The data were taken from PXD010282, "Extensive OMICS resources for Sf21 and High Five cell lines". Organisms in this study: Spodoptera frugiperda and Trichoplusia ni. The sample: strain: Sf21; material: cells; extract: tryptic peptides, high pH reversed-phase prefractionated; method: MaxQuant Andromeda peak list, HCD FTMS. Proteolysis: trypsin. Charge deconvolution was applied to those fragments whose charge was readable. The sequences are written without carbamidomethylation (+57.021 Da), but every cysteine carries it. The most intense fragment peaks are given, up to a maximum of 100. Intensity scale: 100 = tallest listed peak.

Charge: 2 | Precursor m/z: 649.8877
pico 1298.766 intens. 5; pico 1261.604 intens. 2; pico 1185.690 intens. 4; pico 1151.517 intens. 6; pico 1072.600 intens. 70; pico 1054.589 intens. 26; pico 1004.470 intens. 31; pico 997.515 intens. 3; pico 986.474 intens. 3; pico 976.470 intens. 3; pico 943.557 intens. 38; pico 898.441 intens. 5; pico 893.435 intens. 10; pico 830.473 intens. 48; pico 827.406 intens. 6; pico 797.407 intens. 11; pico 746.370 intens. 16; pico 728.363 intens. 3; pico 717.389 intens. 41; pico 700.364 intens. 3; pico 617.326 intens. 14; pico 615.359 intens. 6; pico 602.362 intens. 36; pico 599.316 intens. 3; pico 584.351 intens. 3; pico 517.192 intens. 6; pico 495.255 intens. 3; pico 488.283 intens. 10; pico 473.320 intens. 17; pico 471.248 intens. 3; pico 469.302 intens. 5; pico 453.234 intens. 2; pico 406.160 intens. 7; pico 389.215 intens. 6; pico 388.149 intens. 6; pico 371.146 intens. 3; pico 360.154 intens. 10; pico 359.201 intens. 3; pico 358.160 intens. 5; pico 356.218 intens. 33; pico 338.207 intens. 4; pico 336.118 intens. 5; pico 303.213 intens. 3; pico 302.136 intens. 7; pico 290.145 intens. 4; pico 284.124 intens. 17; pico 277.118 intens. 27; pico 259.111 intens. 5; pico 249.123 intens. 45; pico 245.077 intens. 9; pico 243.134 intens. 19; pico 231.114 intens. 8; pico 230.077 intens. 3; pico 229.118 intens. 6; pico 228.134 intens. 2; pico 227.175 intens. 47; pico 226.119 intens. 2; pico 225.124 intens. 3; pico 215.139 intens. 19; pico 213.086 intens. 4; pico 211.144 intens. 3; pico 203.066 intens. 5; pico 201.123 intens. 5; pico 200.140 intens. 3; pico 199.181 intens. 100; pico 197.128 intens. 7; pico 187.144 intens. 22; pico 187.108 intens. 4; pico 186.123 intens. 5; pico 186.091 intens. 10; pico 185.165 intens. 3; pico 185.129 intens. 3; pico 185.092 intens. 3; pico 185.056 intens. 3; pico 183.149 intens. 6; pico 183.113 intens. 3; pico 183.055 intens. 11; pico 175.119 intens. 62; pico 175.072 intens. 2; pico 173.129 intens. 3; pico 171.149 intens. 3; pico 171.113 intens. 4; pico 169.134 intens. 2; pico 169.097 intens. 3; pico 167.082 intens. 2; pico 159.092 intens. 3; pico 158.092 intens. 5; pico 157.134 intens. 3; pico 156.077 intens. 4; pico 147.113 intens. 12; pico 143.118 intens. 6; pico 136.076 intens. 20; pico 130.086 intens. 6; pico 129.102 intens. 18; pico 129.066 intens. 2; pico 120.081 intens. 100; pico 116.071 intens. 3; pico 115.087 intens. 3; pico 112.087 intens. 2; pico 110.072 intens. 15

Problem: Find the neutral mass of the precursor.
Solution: 1297.761 Da; that is (m/z − 1.00728) times 2.

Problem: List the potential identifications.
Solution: LIELLDEGLKR
Reliability: 0.99

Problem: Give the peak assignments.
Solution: 112.087 is Imm-R-NH3 | 143.118 is internal GL-CO | 158.092 is y1-NH3 | 171.113 is internal GL | 175.119 is y1 | 199.181 is a2 | 201.123 is internal LD-CO | 215.139 is internal IE-CO | 225.124 is internal IE-H2O | 227.175 is b2 | 229.118 is internal LD | 243.134 is internal IE | 245.077 is internal DE | 303.213 is y2 | 338.207 is b3-H2O | 356.218 is b3 | 358.160 is internal LDE | 359.201 is y6²⁺ | 469.302 is b4 | 471.248 is internal ELLD | 473.320 is y4 | 584.351 is y5-H2O | 602.362 is y5 | 700.364 is y6-NH3 | 717.389 is y6 | 830.473 is y7 | 943.557 is y8 | 1054.589 is y9-H2O | 1072.600 is y9 | 1185.690 is y10 | 1298.766 is precursor

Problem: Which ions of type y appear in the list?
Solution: y1, y2, y4, y5, y6, y7, y8, y9 and y10.

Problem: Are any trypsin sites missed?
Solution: Yes, 1; the enzyme did not cut after K10.

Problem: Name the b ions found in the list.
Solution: b2, b3 and b4.